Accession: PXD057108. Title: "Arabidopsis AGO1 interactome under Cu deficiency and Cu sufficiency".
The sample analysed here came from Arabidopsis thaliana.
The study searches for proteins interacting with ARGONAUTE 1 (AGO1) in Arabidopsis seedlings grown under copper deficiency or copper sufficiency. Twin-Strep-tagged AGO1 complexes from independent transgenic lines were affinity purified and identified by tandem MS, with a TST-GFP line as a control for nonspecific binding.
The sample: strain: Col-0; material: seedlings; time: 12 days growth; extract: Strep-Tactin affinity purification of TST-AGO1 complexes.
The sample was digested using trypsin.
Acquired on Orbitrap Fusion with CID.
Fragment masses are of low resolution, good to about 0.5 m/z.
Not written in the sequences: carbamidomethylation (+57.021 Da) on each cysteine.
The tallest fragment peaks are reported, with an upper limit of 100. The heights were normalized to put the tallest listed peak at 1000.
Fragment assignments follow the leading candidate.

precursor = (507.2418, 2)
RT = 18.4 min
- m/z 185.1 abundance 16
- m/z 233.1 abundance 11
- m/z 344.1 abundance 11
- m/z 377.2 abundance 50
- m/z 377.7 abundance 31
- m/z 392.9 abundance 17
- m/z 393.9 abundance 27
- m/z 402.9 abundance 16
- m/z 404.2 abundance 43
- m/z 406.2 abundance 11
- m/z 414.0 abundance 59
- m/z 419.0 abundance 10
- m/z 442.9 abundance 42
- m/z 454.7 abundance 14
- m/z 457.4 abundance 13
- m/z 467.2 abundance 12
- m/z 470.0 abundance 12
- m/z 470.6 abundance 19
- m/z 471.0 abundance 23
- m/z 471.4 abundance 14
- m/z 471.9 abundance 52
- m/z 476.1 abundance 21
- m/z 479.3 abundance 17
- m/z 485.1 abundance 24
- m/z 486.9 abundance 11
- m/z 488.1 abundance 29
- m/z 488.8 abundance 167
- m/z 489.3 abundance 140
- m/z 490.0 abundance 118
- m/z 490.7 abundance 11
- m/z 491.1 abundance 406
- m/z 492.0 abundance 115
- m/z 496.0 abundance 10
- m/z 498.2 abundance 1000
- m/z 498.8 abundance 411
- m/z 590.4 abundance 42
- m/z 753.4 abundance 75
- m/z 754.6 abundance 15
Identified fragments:
498.2 → precursor-H2O++
753.4 → y6
377.2 → y6++
404.2 → y3
590.4 → y5
442.9 → y7++
754.6 → y6 isotope
Potential peptides:
- EMYGETKR (0.98)
Modifications: none | Cleavages seen: 4 of 7 | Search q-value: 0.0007 | Observed mass: 1012.469 Da | Order taken from the database: G4-E5, T6-R8